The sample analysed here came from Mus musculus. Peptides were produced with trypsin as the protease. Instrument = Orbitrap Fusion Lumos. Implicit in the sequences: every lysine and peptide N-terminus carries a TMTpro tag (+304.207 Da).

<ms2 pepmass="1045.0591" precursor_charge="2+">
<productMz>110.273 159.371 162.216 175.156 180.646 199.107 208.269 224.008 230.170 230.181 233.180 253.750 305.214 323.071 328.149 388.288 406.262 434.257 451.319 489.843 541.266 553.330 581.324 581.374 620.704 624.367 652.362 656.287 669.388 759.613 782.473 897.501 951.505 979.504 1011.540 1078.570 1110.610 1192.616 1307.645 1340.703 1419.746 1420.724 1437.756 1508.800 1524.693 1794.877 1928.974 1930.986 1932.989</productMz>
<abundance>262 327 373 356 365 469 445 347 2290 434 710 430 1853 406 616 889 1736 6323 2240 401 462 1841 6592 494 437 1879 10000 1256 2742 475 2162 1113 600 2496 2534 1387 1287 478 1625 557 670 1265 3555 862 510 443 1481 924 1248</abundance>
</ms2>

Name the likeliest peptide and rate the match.
EFAPTEVNDIW(diox)K (confidence 90%)

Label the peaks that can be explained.
y1+ (451.319) | y2+ (669.388) | y3+ (782.473) | y4+ (897.501) | y5+ (1011.540) | y6+ (1110.610) | y8+ (1340.703) | y9+ (1437.756) | y10+ (1508.800) | b1+ (434.257) | b2+ (581.324) | b3+ (652.362) | b6+ (979.504) | b7+ (1078.570) | b8+ (1192.616) | b9+ (1307.645) | b10+ (1420.724) | y9-H2O+ (1419.746) | a1+ (406.262) | a2+ (553.330) | a3+ (624.367) | a6+ (951.505) | int PT (199.107) | int PTE (328.149) | int PTEVND (656.287) | tag ion (305.214)

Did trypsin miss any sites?
No.

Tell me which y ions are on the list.
y1, y2, y3, y4, y5, y6, y8, y9 and y10.